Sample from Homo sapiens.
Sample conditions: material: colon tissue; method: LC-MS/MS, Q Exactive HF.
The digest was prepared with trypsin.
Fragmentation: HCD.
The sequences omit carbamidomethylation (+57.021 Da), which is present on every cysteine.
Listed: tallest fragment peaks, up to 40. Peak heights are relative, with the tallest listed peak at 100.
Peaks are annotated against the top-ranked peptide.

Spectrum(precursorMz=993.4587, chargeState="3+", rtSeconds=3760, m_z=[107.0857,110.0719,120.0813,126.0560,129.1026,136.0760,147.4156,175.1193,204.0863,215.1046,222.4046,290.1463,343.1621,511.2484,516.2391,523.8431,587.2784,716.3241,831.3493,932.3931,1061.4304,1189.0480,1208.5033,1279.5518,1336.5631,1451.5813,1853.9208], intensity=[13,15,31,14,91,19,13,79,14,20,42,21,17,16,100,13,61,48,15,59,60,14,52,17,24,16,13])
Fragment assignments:
imm(F): 120.08
y1: 175.12
y2: 290.15
int PGIQD: 511.25
y4: 516.24
y5: 587.28
y6: 716.32
y7: 831.35
y8: 932.39
y9: 1061.43
y10: 1208.50
y11: 1279.55
y12: 1336.56
y13: 1451.58
Suggested sequence: IKGSSPGIQDTLEAEDGAFETDEAPEDR via the M+1 peak 0.90
Elemental formula: C124H193N33O52
Calculated monoisotopic mass: 2976.3472 Da
Cleavages seen: 12 of 27
Protein: WD repeat-containing protein 3 (WDR3, Q9UNX4)
Position in protein: 237-264
Species: Homo sapiens
Precursor neutral mass: 2977.354 Da (M+1 peak)